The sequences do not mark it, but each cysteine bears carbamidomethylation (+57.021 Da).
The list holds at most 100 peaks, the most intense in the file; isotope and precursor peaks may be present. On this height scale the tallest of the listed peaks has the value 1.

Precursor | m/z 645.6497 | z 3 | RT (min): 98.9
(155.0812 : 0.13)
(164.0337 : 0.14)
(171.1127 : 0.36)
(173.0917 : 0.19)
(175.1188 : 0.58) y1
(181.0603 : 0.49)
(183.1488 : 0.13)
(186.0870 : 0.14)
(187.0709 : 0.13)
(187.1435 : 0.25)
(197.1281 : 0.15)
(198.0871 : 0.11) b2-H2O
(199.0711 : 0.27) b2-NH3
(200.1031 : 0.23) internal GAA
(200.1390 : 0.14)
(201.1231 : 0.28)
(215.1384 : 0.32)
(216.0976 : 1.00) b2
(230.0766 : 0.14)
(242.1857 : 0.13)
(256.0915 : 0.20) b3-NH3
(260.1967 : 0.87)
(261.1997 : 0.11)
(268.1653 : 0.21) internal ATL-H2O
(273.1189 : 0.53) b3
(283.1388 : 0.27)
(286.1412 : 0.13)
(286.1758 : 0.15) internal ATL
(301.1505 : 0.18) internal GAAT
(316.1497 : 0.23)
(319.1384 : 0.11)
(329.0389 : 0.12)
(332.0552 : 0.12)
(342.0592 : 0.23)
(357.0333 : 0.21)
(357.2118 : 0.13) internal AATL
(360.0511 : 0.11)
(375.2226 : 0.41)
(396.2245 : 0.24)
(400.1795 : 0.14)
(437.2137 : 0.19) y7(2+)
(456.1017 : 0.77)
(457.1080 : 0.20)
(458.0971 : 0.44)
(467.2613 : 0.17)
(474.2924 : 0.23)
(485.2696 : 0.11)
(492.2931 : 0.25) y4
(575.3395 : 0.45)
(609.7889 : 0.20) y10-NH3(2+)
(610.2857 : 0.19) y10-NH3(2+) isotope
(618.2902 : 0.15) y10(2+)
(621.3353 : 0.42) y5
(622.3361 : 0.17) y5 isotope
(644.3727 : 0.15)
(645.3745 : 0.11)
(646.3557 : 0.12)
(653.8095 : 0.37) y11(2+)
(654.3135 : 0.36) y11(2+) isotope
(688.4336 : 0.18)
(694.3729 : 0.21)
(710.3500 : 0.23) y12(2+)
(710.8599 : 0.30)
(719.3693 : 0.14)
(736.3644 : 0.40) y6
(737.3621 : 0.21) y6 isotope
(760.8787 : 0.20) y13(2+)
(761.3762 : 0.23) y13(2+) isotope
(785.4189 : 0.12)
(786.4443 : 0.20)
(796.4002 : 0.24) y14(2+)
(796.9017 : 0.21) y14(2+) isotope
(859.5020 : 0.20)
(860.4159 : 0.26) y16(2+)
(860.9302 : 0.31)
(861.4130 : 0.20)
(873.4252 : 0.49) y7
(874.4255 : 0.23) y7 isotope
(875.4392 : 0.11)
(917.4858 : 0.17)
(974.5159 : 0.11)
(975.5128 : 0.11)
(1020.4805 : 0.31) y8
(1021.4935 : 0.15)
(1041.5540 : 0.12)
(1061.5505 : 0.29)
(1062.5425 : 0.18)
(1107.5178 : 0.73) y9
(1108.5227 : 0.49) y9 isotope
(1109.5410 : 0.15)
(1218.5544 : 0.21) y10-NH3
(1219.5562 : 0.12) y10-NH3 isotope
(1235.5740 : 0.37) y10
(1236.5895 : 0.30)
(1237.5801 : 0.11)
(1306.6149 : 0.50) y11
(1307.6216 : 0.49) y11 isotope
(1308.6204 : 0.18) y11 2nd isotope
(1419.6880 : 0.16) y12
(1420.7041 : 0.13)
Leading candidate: SQGAATLAQSFHDEGFLR
Assignment confidence: high
Next best: nothing close
PTMs: none | Calculated monoisotopic mass: 1933.9282 Da | Mass error: -0.5 ppm | Cleavages seen: 14 of 17 | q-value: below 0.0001 | Protein: Transcription regulator, TetR family (SPO1902, Q5LS67) | Position in protein: 156-173 | Organism: Ruegeria pomeroyi | Precursor neutral mass: 1933.927 Da | Residues whose order the peaks leave open: S1-Q2, G15-L17

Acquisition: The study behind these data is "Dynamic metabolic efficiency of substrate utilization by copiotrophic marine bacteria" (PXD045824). Species in the dataset: Alteromonas macleodii and Ruegeria pomeroyi DSS-3. Experimental condition: strain: DSS-3; material: cells; medium: acetate. Peptides were produced with trypsin as the protease. Spectra were acquired on Orbitrap Fusion.